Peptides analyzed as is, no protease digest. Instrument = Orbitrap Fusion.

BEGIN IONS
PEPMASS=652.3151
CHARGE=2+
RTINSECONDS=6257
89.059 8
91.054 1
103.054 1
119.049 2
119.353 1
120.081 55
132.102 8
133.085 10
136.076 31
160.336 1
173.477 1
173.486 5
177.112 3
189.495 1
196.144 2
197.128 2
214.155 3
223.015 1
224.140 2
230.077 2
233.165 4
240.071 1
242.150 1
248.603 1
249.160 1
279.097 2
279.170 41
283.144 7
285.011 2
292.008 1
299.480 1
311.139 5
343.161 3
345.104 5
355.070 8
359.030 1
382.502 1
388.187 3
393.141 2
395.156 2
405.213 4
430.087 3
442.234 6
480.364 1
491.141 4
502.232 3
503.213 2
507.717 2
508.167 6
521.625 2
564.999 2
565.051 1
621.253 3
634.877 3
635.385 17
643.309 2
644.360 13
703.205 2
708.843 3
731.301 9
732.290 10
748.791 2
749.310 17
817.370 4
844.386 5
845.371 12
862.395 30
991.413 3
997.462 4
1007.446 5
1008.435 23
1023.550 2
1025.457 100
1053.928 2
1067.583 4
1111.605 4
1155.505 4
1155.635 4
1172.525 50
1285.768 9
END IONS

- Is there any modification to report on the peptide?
  Nope.

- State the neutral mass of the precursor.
  1302.616 Da, from (m/z − 1.00728) × 2.

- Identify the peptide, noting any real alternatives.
  1. QLYDNDIYFI (99%)

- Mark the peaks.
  {"120.08": "imm F", "132.10": "y1", "136.08": "imm Y", "214.16": "a2", "224.14": "b2-H2O", "230.08": "internal-DN", "242.15": "b2", "279.10": "internal-YD", "279.17": "y2", "283.14": "internal-YF-CO", "311.14": "internal-YF", "343.16": "internal-NDI", "345.10": "internal-DND", "388.19": "b3-NH3", "393.14": "internal-YDN", "405.21": "b3", "442.23": "y3", "502.23": "b4-H2O", "503.21": "b4-NH3", "508.17": "internal-YDND", "643.31": "parent-H2O^2+", "731.30": "b6-H2O", "732.29": "b6-NH3", "749.31": "b6", "844.39": "b7-H2O", "845.37": "b7-NH3", "862.40": "b7", "997.46": "a8", "1007.45": "b8-H2O", "1008.44": "b8-NH3", "1025.46": "b8", "1155.51": "b9-NH3", "1172.53": "b9"}

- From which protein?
  Lysine-specific demethylase RSBN1L (RSBN1L, Q6PCB5), residues 658 to 667.

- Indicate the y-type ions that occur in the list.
  y1, y2 and y3.

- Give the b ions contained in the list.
  b2, b3, b6, b7, b8 and b9.